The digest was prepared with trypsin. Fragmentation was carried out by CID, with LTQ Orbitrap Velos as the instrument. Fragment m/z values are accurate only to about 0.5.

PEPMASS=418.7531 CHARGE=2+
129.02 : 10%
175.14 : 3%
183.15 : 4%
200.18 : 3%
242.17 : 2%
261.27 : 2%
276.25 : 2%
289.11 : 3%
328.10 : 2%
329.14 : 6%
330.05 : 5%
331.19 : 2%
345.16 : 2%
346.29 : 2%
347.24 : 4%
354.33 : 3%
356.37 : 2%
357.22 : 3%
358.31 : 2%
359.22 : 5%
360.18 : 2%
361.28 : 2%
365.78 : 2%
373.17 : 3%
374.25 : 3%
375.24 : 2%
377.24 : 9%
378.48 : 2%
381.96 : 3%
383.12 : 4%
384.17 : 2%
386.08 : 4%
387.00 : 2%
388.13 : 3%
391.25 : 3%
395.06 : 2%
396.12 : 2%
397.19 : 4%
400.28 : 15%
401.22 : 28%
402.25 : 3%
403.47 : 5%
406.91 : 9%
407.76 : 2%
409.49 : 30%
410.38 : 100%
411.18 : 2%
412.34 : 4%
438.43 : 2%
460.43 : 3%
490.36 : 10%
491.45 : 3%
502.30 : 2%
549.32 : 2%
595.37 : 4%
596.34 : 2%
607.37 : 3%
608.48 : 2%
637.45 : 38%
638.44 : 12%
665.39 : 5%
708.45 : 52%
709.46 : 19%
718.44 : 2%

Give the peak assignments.
175.14: y(1), 276.25: y(2), 377.24: y(3), 490.36: y(4), 637.45: y(5), 708.45: y(6), 200.18: b(2), 347.24: b(3), 460.43: b(4), 359.22: y(3)-H2O, 183.15: b(2)-NH3, 329.14: b(3)-H2O, 409.49: prec-H2O++, 491.45: y(4) iso1, 638.44: y(5) iso1, 709.46: y(6) iso1

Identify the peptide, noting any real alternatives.
KAFLTTR, almost certain, 99%

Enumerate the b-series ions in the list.
b2, b3 and b4.

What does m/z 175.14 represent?
Ion y(1) is the peak at m/z 175.14: the last residue (R), charge 1+.

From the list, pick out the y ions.
y1, y2, y3, y4, y5 and y6.

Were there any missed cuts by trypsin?
Yes, 1; the enzyme did not cut after K1.